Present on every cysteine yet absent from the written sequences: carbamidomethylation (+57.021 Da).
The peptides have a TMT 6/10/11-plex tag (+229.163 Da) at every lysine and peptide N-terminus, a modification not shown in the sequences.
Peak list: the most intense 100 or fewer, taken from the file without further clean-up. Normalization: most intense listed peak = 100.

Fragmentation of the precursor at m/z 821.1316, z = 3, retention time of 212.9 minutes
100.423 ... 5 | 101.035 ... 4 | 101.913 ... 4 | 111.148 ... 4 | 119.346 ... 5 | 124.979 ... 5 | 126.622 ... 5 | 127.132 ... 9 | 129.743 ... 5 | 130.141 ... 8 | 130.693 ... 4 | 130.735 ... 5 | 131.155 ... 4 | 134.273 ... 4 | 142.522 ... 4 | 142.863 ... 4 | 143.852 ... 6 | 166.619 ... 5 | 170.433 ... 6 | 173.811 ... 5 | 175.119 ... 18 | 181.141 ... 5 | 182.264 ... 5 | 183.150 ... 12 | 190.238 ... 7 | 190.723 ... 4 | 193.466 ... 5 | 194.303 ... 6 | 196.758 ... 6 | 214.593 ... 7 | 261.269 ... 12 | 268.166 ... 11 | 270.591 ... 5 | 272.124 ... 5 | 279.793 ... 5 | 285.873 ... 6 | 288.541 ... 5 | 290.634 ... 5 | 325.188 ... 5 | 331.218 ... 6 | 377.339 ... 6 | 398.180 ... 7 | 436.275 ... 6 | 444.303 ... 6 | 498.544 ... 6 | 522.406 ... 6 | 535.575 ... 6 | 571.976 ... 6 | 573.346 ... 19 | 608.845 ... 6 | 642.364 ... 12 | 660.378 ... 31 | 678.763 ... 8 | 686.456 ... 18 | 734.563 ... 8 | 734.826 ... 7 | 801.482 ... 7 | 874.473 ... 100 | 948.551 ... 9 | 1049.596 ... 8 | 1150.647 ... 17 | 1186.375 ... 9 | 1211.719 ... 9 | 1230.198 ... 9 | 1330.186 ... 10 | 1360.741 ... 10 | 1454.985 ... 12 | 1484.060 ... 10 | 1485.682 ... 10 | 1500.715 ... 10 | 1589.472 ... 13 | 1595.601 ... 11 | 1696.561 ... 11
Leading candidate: TLESVDPIGGLTTFDILTAIR [99%]
Mods: only the fixed ones; Explained intensity: 44%; Bond coverage: 11 of 20; Measured neutral mass: 2460.373 Da; Order not shown by the fragments: V5-D6, P7-L11, I16-I20
Interpreted peaks: 175.119 y1; 686.456 y6; 801.482 y7; 948.551 y8; 1049.596 y9; 1150.647 y10; 331.218 b1; 444.303 b2; 573.346 b3; 660.378 b4; 874.473 b6; 1360.741 y13-NH3; 642.364 b4-H2O; 268.166 int. PIG; 325.188 int. PIGG; 127.132 reporter; 130.141 reporter

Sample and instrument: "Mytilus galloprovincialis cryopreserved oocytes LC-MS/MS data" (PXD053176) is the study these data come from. Sample source (organism): Mytilus galloprovincialis. Recorded for this sample: material: oocytes; multiplexed conditions: seawater control, DMSO 1.5 M, ethylene glycol 1.5 M, each cryoprotectant with flash freezing or monitored slow freezing; fraction: 6. The digestion used trypsin. These spectra were measured on LTQ Orbitrap Elite.